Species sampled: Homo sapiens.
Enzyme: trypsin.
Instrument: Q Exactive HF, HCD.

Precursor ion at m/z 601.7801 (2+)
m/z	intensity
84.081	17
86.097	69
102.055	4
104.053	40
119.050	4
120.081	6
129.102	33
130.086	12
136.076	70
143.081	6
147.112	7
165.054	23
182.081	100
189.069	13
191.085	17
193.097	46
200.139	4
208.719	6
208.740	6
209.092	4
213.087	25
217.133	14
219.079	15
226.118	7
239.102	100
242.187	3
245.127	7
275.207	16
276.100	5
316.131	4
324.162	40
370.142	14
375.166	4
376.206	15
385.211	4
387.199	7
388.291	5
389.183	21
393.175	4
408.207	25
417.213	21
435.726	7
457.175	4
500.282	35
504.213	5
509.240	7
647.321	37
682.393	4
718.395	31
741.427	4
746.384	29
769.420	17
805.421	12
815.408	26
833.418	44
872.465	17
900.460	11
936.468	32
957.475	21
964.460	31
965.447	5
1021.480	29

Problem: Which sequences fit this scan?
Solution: RTELM[Oxidation]VSMGY
Posterior probability: 99%

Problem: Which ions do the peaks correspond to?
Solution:
86.097 → immonium L/I
102.055 → immonium E
104.053 → immonium M
136.076 → immonium Y
182.081 → y1
189.069 → int(MG)
191.085 → int(SM-28)
219.079 → int(SM)
239.102 → y2
276.100 → int(SMG)
324.162 → b5^2+
370.142 → y3
375.166 → int(VSMG)
387.199 → b3
408.207 → b7-18^2+
417.213 → b7^2+
457.175 → y4
500.282 → b4
647.321 → b5
718.395 → a6
746.384 → b6
769.420 → b7-64
805.421 → a7
815.408 → b7-18
833.418 → b7
900.460 → b8-64
936.468 → a8
957.475 → b9-64
964.460 → b8
1021.480 → b9

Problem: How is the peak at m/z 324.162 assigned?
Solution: The ion b5^2+ accounts for m/z 324.162: the first 5 residues (RTELM), charge 2+.